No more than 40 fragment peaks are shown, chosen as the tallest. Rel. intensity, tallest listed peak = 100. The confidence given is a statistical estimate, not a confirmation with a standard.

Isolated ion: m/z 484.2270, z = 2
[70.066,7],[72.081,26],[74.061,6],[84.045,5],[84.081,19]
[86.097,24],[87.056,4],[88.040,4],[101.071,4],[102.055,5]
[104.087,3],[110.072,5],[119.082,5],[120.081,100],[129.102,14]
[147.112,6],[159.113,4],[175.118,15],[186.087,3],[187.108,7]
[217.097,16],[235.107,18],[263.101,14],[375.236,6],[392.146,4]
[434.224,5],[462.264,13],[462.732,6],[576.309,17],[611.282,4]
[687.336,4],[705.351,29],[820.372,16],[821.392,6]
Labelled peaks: 175.118 -> y(1); 375.236 -> y(3); 462.264 -> y(4); 576.309 -> y(5); 705.351 -> y(6); 820.372 -> y(7); 263.101 -> b(2); 392.146 -> b(3); 687.336 -> y(6)-H2O; 235.107 -> a(2); 84.045 -> E-H2O immonium; 86.097 -> L/I immonium; 87.056 -> N immonium; 88.040 -> D immonium; 102.055 -> E immonium; 120.081 -> F immonium
First choice: FDENSSLR
Confidence: very strong
Molecular formula: C40H62N12O16
Calculated mass: 966.4407 Da
Precursor mass error: -1.3 ppm
Bond coverage: 6 of 7
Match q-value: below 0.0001

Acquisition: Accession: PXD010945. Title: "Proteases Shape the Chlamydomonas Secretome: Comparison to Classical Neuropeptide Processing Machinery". The analysed material came from Chlamydomonas reinhardtii. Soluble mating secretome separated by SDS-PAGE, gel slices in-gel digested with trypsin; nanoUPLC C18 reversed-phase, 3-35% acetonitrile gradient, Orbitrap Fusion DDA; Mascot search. Sample conditions: material: soluble secretome of mating gametes; extract: SDS-PAGE gel slice, tryptic digest. Proteins were subjected to digestion with trypsin. Recorded on Orbitrap Fusion.